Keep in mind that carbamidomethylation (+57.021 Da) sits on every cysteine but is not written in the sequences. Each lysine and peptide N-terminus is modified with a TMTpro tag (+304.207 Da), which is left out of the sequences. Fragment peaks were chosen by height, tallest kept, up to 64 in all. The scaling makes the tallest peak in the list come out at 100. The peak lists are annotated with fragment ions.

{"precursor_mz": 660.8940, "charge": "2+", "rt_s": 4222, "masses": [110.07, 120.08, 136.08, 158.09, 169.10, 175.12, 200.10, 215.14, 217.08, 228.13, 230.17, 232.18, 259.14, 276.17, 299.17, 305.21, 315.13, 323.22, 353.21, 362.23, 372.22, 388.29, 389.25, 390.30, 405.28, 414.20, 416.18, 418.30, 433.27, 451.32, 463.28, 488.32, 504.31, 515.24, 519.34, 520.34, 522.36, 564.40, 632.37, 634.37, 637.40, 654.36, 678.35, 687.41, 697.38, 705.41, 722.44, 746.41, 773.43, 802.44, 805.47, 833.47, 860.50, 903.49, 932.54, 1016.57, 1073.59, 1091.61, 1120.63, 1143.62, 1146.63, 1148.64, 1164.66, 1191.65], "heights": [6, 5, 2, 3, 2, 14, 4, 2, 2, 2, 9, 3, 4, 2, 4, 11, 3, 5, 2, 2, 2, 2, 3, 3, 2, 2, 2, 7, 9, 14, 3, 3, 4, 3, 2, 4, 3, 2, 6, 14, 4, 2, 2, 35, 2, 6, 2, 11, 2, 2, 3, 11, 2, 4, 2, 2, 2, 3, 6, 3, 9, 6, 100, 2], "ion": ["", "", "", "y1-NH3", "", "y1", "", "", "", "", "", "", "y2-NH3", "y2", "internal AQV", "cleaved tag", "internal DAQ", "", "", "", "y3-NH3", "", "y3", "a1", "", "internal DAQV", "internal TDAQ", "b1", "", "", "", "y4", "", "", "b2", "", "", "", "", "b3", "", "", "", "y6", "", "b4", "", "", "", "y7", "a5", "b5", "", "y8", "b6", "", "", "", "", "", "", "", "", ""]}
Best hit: LTDAQVLTR
Assignment confidence: 99%
Mods: only the fixed ones | Calculated monoisotopic mass: 1319.7734 Da | Precursor error: +0.1 ppm | Intensity explained: 36% | From protein: Replication factor C subunit 2 (Rfc2, Q9WUK4) | Neutral mass: 1319.773 Da | Residues the ladder does not order: none

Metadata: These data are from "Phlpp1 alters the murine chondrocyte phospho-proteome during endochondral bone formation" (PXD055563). Sampled organism(s): Mus musculus. Sample conditions: material: chondrocytes; extract: total protein (unenriched); fraction: 04. Enzyme: trypsin. Mass spectrometer: Orbitrap Fusion Lumos.